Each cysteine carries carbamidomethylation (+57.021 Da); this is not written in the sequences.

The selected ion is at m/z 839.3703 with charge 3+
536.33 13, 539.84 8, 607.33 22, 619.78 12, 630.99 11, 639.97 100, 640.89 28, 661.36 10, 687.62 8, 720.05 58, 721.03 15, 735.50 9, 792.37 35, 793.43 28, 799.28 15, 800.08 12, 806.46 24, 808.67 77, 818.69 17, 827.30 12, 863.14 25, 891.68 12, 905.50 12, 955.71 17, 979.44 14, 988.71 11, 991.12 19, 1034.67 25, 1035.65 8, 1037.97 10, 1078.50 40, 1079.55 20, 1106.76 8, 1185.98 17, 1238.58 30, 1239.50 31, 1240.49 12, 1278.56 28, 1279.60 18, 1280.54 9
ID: KQEDGEEYVCPM(+15.99)ELGQASGSASK [near certain, 99%]
Formula: C102H162N28O42S2 | Monoisotopic mass: 2515.0843 Da | Matched intensity: 64% | From protein: Liprin-beta-1 (PPFIBP1, Q86W92) | Protein positions: 917-939 | Stretches of unproven order: K1-Y8, P11-E13, S18-S20, A21-K23
Fragment matches: 536.33 (y6) | 607.33 (y7) | 735.50 (y8) | 792.37 (y9) | 905.50 (y10) | 1278.56 (y13) | 639.97 (y13^2) | 720.05 (y14^2) | 979.44 (b8) | 1078.50 (b9) | 539.84 (b9^2) | 1238.58 (b10) | 619.78 (b10^2) | 806.46 (b13^2) | 863.14 (b14^2) | 891.68 (b15^2) | 955.71 (b16^2) | 991.12 (b17^2) | 1106.76 (b20^2) | 630.99 (y13-18^2) | 1034.67 (b18^2 or y11) | 1079.55 (b9 iso1) | 1279.60 (y13 iso1)

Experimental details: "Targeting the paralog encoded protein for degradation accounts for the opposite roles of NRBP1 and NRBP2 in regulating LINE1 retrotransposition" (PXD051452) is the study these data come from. The sample is from Homo sapiens. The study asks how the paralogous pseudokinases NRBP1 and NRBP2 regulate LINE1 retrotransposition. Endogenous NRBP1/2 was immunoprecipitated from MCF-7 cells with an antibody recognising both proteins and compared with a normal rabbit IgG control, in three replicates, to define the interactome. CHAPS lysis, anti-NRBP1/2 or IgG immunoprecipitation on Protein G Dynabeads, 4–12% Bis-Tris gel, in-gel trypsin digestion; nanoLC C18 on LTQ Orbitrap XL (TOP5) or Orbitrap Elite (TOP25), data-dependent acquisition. The protein sample was treated with trypsin for digestion. The fragment scans are low resolution (about ±0.5 m/z).